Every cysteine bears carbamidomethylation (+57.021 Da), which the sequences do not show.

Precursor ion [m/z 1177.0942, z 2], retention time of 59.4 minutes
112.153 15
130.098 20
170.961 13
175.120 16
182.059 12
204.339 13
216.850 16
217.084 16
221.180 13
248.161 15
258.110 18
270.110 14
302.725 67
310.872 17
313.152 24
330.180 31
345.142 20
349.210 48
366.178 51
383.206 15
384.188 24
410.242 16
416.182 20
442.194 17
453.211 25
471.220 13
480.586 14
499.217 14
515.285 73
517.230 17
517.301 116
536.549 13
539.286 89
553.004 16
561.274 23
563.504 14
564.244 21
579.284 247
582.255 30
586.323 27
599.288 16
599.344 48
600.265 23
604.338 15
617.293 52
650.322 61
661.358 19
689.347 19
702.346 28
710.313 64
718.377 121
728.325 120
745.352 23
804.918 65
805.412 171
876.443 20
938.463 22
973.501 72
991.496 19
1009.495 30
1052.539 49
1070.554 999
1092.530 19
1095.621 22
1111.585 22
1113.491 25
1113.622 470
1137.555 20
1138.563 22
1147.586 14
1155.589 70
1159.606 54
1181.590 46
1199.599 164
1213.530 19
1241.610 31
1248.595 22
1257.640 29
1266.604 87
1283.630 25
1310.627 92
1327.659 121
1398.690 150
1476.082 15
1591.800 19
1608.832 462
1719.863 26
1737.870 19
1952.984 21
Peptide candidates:
1) R[+0.9840]ATASEQPLAQEPPASGGSPATTK 99%
Molecular formula: C98H161N29O38 | Intensity explained: 66% | Bonds covered: 17 of 23 | Taxon: Homo sapiens | Observed mass: 2352.174 Da | Residues the ladder does not order: R1-T3, S5-E6, P8-L9, P20-A21, T23-K24
Identified fragments: 130.098 a1 | 217.084 SE internal | 248.161 y2 | 258.110 EQ internal | 313.152 b3-NH3 | 330.180 b3 | 345.142 SEQ internal | 349.210 y3 | 383.206 b4-H2O | 384.188 b4-NH3 | 410.242 QPLA internal | 416.182 ASEQ internal | 442.194 SEQP internal | 471.220 b5-NH3 | 517.301 y5 | 539.286 PLAQE internal | 586.323 y6-H2O | 599.288 b6-H2O | 600.265 b6-NH3 | 604.338 y6 | 617.293 b6 | 661.358 y7 | 718.377 y8 | 728.325 b7-NH3 | 745.352 b7 | 804.918 y17 2+ | 805.412 y9 | 876.443 y10 | 938.463 b9-NH3 | 973.501 y11 | 1009.495 b10-NH3 | 1052.539 y12-H2O | 1070.554 y12 | 1137.555 b11-NH3 | 1138.563 b11-NH3 13C | 1181.590 y13-H2O | 1199.599 y13 | 1266.604 b12-NH3 | 1283.630 b12 | 1310.627 y14-NH3 | 1327.659 y14 | 1398.690 y15 | 1591.800 y17-NH3 | 1608.832 y17 | 1719.863 y18-NH3 | 1952.984 y20

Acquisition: This sample is of Homo sapiens origin. Recorded for this sample: material: saliva; clinical group: healthy; fraction: 7. enzyme=trypsin. Fragmentation by HCD.